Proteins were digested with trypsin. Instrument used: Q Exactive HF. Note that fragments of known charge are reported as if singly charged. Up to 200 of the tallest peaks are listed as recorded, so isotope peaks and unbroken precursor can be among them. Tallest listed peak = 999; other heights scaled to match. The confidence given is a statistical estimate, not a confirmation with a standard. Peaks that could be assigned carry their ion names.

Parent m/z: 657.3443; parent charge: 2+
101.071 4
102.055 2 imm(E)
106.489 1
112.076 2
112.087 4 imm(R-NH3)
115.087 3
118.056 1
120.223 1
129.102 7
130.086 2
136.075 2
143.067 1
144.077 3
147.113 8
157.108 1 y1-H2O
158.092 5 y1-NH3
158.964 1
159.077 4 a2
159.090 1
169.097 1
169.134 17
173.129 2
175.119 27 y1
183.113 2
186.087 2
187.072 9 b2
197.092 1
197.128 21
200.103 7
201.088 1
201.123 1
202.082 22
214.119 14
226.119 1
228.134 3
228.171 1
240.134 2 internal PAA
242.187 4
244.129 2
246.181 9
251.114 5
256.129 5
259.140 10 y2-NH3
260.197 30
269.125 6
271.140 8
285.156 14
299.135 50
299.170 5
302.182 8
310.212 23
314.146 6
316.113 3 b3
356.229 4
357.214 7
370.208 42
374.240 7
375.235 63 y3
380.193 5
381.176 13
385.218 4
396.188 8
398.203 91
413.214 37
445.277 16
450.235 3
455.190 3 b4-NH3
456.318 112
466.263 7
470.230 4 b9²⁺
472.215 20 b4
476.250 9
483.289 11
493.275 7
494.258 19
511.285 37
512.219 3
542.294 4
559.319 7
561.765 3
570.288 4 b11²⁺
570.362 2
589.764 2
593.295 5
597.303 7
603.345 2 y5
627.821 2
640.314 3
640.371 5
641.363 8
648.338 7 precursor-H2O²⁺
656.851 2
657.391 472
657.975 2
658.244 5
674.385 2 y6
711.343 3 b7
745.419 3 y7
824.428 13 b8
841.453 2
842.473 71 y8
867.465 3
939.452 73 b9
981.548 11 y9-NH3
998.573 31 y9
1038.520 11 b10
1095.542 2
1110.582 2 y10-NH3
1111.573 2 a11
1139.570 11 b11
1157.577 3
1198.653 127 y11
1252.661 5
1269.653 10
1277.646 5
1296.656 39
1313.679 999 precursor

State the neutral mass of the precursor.
It is 1312.674 Da, since (m/z − 1.00728) × 2 gives that value.

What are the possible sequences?
1. DAERPAALDVTR | 0.99

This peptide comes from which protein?
Flagellin (flaB2, A0A060HIR5), residues 179 to 190.

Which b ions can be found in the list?
b2, b3, b4, b7, b8, b9, b10 and b11.

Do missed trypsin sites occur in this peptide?
No site was missed.